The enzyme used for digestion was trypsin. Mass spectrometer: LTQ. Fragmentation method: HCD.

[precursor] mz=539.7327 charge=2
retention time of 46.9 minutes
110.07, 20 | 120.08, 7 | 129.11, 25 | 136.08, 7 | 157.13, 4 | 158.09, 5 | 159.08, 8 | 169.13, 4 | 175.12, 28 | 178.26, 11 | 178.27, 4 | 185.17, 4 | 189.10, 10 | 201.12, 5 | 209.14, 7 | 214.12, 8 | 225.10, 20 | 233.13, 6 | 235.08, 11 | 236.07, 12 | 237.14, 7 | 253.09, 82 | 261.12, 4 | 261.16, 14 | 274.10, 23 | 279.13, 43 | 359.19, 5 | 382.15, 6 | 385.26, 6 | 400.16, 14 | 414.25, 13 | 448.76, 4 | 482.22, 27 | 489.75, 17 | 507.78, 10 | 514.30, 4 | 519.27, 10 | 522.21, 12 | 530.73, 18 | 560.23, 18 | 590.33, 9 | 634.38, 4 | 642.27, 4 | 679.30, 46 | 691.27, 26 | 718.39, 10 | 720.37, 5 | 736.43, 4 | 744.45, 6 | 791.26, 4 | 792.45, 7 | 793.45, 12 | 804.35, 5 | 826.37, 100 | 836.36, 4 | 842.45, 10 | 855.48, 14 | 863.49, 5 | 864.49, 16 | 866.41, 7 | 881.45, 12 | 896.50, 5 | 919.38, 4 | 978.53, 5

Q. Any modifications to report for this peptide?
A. Yes. Mods: carbamidomethylation on C4 and carbamidomethylation on C5.

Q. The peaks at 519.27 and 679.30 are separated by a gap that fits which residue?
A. The two peaks differ by 160.03; this matches cysteine (C) with carbamidomethylation, residue mass 160.03.

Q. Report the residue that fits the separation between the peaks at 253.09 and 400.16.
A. The gap equals 147.07 and corresponds to phenylalanine (F), which has a residue mass of 147.07.

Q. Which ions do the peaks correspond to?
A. 175.12 is y1 +R; 519.27 is y4 +C[+57.0215]AL; 679.30 is y5 +C[+57.0215]; 826.37 is y6 +F; 482.22 is y7++ +H; 253.09 is b2 +DH; 400.16 is b3 +F; 791.26 is b6 +C[+57.0215]C[+57.0215]A; 158.09 is y1-NH3; 235.08 is b2-H2O; 382.15 is b3-H2O; 225.10 is a2; 530.73 is parent-H2O++; 110.07 is imm(H); 120.08 is imm(F)

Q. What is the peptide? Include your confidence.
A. DHFC[+57.0215]C[+57.0215]ALR, 99%

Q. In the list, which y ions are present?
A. y1, y4, y5, y6 and y7.

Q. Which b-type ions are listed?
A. b2, b3 and b6.